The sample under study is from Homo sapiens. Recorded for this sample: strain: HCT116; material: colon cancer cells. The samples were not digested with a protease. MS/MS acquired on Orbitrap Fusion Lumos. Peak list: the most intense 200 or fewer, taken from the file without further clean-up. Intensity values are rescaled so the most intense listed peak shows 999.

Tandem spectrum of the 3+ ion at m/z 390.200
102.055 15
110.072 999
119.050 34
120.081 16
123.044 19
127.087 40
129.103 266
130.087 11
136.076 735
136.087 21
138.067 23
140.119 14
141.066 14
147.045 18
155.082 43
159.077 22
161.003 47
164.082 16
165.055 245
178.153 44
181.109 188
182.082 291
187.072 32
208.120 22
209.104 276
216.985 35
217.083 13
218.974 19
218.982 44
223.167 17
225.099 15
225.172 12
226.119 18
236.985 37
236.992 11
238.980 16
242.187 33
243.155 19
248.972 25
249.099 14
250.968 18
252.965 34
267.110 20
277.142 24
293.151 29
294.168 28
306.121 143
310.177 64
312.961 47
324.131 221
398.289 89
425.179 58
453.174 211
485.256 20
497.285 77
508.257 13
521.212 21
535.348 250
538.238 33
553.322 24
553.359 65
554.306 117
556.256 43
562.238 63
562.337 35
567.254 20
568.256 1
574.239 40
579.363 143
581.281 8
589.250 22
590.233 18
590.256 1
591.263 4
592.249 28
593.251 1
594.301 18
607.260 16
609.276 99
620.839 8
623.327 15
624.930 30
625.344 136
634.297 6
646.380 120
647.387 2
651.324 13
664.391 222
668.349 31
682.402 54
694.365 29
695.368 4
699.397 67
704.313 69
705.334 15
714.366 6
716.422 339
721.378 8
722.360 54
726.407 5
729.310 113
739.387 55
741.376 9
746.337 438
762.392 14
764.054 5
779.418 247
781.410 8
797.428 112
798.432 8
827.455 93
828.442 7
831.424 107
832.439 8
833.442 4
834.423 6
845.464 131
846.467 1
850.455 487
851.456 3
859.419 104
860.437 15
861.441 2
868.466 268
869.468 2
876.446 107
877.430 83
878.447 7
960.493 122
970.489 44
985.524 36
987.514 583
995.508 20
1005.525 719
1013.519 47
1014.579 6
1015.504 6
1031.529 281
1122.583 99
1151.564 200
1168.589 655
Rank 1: HADEHRLKY
Assignment confidence: very strong, 99%
Modified residues: none | Chemical formula: C51H77N17O15 | Source protein: Ectonucleoside triphosphate diphosphohydrolase 7 (ENTPD7, Q9NQZ7) | Location: 467-475 | Observed mass: 1167.578 Da
Annotation: y1 182.08, y2 310.18, y4 579.36, y5 716.42, y6 845.46, y7 960.49, y8 1031.53, b2 209.10, b3 324.13, b4 453.17, b5 590.23, b6 746.34, b7 859.42, b8 987.51, y2-17 293.15, y4-17 562.34, y5-17 699.40, y6-18 827.46, y6-17 828.44, y8-18 1013.52, b3-18 306.12, b6-17 729.31, b8-17 970.49, b8-18^2 485.26, a2 181.11, a4 425.18, a5 562.24, a7 831.42, p 1168.59, internal-AD-28 159.08, internal-AD 187.07, internal-LK 242.19, internal-EH-18 249.10, internal-EH 267.11, internal-HR 294.17, internal-RLK 398.29, internal-HRLK 535.35, internal-DEHR 538.24, immonium E 102.06, immonium H 110.07, immonium Y 136.08, y6 M+1 846.47